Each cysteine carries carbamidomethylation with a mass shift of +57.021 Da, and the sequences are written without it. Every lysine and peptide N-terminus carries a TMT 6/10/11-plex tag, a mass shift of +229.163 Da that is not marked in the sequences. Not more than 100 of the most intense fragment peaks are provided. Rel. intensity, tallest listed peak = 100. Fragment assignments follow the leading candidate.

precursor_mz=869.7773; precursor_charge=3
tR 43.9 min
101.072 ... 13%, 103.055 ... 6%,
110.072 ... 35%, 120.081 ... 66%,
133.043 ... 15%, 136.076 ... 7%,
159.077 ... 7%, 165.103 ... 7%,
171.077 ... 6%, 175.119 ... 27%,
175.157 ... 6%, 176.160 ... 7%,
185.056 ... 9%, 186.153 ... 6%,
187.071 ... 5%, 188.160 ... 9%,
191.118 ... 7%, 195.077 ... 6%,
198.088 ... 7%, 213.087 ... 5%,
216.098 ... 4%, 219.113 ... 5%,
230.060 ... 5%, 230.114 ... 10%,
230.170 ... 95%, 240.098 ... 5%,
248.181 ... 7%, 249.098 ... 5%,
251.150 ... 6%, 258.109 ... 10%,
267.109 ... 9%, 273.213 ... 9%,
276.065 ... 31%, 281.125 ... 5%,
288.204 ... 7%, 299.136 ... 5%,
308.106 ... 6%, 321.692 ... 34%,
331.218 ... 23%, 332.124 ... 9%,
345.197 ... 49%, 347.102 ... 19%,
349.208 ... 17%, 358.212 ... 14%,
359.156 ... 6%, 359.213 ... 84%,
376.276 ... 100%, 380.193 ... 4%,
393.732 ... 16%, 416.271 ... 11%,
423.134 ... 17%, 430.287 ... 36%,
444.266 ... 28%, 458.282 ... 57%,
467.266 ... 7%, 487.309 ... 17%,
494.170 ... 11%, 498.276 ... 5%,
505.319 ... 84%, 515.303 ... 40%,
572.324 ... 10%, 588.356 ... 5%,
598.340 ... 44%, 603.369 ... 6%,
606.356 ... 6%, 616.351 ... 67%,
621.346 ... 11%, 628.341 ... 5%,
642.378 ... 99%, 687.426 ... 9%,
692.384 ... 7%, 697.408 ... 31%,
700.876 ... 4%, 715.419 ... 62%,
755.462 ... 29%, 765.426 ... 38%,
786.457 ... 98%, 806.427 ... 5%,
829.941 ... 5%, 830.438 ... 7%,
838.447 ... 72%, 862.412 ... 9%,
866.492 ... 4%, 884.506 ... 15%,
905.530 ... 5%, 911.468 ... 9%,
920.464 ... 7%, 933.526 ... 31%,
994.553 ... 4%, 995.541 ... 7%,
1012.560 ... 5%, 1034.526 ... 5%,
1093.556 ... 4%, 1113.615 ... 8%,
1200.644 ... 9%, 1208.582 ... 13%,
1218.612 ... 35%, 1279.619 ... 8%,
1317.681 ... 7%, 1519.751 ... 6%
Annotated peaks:
101.07 → imm(Q)
110.07 → imm(H)
120.08 → imm(F)
133.04 → imm(C(cam))
159.08 → int(DA-CO)
187.07 → int(DA)
191.12 → int(AF-CO)
198.09 → int(QS-H2O)
216.10 → int(QS)
219.11 → int(AF)
230.11 → int(TQ)
230.17 → intact tag
240.10 → int(QE-H2O)
249.10 → int(HE-H2O)
251.15 → int(IH)
258.11 → int(QE)
267.11 → int(HE)
276.07 → int(CD)
308.11 → int(FC)
321.69 → y3 2+
345.20 → b1
347.10 → int(CDA)
359.16 → int(TQE)
376.28 → y1
380.19 → int(EIH)
416.27 → a2
423.13 → int(FCD)
444.27 → b2
487.31 → a3
494.17 → int(AFCD)
498.28 → y6-NH3 2+
505.32 → y2
515.30 → b3
588.36 → a4
598.34 → b4-H2O
616.35 → b4
642.38 → y3
687.43 → a5
697.41 → b5-H2O
715.42 → b5
755.46 → y4
786.46 → b6
866.49 → y5-H2O
884.51 → y5
905.53 → a7
933.53 → b7
994.55 → y6-H2O
995.54 → y6-NH3
1012.56 → y6
1093.56 → b8
1113.62 → y7
1200.64 → y8
1208.58 → b9
1279.62 → b10
Candidates:
* DVATVAFCDAQSTQEIHEK | firm, 99%
PTMs: only the fixed ones | Elemental formula: C106[13C]8H181N27[15N]2O38S | Monoisotopic mass: 2606.3052 Da | Mass error: +1.9 ppm | Bonds covered: 18 of 18 | Protein match: C-terminal-binding protein 1 (Ctbp1, O88712) | Location: 47-65 | Order not shown by the fragments: none

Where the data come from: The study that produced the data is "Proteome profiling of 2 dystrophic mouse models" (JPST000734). Source species: Mus musculus. Sample conditions: strain: C57BL/6 background; material: tibialis anterior muscle; health: mixed: healthy and Duchenne muscular dystrophy models; time: 16 weeks of age; multiplexed genotypes: wild type, mdx, mdx52 (3 mice each); fraction: IEF fraction 31. Protease for the digest: trypsin. The instrument was Q Exactive, and the fragmentation method was HCD.